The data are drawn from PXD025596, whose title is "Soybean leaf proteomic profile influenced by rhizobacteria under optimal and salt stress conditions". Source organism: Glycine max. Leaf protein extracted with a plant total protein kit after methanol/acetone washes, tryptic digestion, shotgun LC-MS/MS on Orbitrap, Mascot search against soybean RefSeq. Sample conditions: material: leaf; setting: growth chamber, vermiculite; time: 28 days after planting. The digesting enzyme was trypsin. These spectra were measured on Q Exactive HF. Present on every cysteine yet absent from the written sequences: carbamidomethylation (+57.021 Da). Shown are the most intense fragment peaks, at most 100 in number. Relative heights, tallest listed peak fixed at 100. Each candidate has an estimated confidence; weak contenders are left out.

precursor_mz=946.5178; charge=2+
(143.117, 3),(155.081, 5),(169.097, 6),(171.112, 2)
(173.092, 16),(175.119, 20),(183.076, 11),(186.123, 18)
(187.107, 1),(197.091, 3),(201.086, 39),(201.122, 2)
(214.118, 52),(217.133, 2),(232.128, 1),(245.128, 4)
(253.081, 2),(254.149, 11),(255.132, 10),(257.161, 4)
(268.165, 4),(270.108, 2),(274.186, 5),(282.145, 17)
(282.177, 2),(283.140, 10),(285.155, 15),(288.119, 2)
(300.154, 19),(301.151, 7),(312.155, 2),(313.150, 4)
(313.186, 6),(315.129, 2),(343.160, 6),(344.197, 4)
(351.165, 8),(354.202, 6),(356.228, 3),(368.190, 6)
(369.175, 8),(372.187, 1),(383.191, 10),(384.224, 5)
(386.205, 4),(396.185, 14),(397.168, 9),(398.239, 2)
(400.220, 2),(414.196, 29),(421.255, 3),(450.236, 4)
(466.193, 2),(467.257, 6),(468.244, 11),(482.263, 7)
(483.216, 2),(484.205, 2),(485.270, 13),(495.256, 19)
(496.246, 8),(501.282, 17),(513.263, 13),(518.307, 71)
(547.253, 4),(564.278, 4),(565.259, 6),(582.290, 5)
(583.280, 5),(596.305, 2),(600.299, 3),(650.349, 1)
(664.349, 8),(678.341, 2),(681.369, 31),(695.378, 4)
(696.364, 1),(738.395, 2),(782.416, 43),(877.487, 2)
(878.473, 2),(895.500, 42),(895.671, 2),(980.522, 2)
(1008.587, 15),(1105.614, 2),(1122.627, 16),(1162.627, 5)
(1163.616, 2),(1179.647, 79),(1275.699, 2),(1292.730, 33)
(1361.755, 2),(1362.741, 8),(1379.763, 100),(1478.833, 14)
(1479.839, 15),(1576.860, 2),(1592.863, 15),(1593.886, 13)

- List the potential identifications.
  EAVNVSLGNLLTYPFVR
Match confidence: secure

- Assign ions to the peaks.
  143.117	internal-AV-CO
169.097	internal-VS-H2O
171.112	internal-AV
173.092	a2
175.119	y1
183.076	b2-H2O
186.123	internal-VN-CO
187.107	internal-VS
201.086	b2
201.122	internal-SL
214.118	internal-VN
217.133	internal-PF-CO
245.128	internal-PF
257.161	y2-NH3
274.186	y2
282.145	b3-H2O
283.140	internal-NVS-H2O
285.155	internal-AVN
300.154	b3
301.151	internal-NVS
313.186	internal-VNV
344.197	internal-PFV
372.187	internal-SLGN
384.224	internal-AVNV
396.185	b4-H2O
397.168	b4-NH3
398.239	internal-LGNL
400.220	internal-VNVS
414.196	b4
421.255	y3
485.270	a5
495.256	b5-H2O
501.282	y4-NH3
513.263	b5
518.307	y4
582.290	b6-H2O
600.299	b6
664.349	y5-NH3
681.369	y5
782.416	y6
877.487	y7-H2O
878.473	y7-NH3
895.500	y7
1008.587	y8
1122.627	y9
1162.627	y10-NH3
1179.647	y10
1275.699	y11-NH3
1292.730	y11
1361.755	y12-H2O
1362.741	y12-NH3
1379.763	y12
1478.833	y13
1479.839	y13 isotope
1592.863	y14